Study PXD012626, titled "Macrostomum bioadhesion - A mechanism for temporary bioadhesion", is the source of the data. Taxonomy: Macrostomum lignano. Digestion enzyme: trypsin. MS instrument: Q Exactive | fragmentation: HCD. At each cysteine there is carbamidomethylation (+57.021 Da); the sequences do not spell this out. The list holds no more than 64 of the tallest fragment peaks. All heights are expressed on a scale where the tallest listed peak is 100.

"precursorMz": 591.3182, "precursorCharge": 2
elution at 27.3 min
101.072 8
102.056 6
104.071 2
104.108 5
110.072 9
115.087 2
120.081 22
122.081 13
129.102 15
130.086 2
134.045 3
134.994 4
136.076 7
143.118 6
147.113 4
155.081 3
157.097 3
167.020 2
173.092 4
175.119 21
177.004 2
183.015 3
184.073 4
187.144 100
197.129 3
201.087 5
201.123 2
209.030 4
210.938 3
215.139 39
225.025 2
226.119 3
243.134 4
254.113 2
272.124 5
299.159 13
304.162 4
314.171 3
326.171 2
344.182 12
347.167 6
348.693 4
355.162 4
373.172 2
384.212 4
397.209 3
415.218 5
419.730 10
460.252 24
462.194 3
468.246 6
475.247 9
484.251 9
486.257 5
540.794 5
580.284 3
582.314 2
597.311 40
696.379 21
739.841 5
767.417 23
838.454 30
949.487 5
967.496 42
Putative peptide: TLEAAVHGVER
Confidence: 99%
Modifications: none; Monoisotopic mass: 1180.6200 Da; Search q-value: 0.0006; Residues whose order the peaks leave open: G8-V9
Fragment annotation:
ion	m/z
y(1)	175.119
y(2)	304.162
y(4)	460.252
y(5)	597.311
y(5)++	299.159
y(6)	696.379
y(6)++	348.693
y(7)	767.417
y(7)++	384.212
y(8)	838.454
y(8)++	419.730
y(9)	967.496
y(9)++	484.251
y(10)++	540.794
b(2)	215.139
b(3)	344.182
b(4)	415.218
b(5)	486.257
y(5)-NH3	580.284
y(9)-H2O	949.487
y(9)-H2O++	475.247
b(2)-H2O	197.129
b(3)-H2O	326.171
b(4)-H2O	397.209
b(5)-H2O	468.246
a(2)	187.144
prec-H2O++	582.314
internal GV-CO	129.102
internal GV	157.097
internal EA-CO	173.092
internal EA	201.087
internal LE	243.134
internal EAA-H2O	254.113
internal EAA	272.124
internal LEA	314.171
immonium E	102.056
immonium H	110.072